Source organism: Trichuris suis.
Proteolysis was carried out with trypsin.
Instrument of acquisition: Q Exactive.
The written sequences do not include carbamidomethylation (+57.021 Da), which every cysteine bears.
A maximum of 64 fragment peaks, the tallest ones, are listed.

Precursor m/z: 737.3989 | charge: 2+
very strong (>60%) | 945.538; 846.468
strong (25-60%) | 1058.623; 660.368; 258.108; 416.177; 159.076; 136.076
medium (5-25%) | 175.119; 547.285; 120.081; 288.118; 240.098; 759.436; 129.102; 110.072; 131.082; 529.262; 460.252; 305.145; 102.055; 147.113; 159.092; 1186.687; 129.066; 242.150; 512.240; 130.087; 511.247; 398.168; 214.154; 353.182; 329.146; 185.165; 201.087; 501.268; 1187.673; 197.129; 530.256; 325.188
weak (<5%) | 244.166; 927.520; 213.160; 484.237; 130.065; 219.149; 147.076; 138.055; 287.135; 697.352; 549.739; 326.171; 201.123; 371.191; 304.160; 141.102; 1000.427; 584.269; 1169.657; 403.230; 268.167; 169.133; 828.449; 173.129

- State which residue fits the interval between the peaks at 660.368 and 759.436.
  Spacing 99.068 -> valine (V), residue mass 99.068.

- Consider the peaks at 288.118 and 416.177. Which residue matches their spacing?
  The distance between the peaks is 128.059, which fits the residue mass of glutamine (Q), 128.059.

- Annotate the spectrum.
  102.055: immonium E, 131.082: a2, 159.076: b2, 173.129: int. LS-CO, 175.119: y1, 185.165: int. IV-CO, 201.087: int. AE, 201.123: int. LS, 213.160: int. IV, 214.154: int. QI-CO, 240.098: int. EQ-H2O, 242.150: int. QI, 258.108: int. EQ, 287.135: y2-NH3, 288.118: b3, 304.160: y2, 329.146: int. AEQ, 353.182: int. EQI-H2O, 371.191: int. EQI, 398.168: b4-H2O, 403.230: y3, 416.177: b4, 460.252: y4, 501.268: a5, 511.247: b5-H2O, 512.240: b5-NH3, 529.262: b5, 530.256: y5-NH3, 547.285: y5, 660.368: y6, 697.352: b7-H2O, 759.436: y7, 846.468: y8, 927.520: b9, 945.538: y9, 1058.623: y10, 1169.657: y11-NH3, 1186.687: y11

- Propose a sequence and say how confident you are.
  SAEQIVSVLSGVER
P(correct): 99%
Competing matches: none

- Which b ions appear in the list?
  b2, b3, b4, b5 and b9.

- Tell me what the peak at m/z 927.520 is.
  The peak at m/z 927.520 is b9: the first 9 residues (SAEQIVSVL), charge 1+.

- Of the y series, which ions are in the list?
  y1, y2, y3, y4, y5, y6, y7, y8, y9, y10 and y11.